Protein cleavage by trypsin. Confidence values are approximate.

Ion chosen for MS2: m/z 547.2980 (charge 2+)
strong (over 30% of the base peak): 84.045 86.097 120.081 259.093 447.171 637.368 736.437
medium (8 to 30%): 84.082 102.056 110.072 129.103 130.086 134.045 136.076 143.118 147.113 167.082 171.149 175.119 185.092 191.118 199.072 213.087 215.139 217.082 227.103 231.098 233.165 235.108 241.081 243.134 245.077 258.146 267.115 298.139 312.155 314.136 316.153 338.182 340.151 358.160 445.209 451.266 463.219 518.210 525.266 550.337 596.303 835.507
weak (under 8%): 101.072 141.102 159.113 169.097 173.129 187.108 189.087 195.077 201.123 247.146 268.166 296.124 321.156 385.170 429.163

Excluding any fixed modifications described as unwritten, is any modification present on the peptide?
None.

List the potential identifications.
EEVVSVLYR
Estimated probability: 99%

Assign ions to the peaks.
Imm-E-H2O (84.045); Imm-L/I (86.097); a1 (102.056); Imm-Y (136.076); int(VS-CO) (159.113); int(VS-H2O) (169.097); y1 (175.119); int(VS) (187.108); a2 (231.098); b2-H2O (241.081); b2 (259.093); y2-NH3 (321.156); y2 (338.182); b3-H2O (340.151); b3 (358.160); y3 (451.266); y4 (550.337); y5 (637.368); y6 (736.437); y7 (835.507)
Further peaks fit a co-eluting peptide: ESVFIAPSED, charge 2, m/z 547.26; its peaks: y1 (134.045); b2 (217.082); b3 (316.153); y4 (447.171); b4 (463.219); y5 (518.210)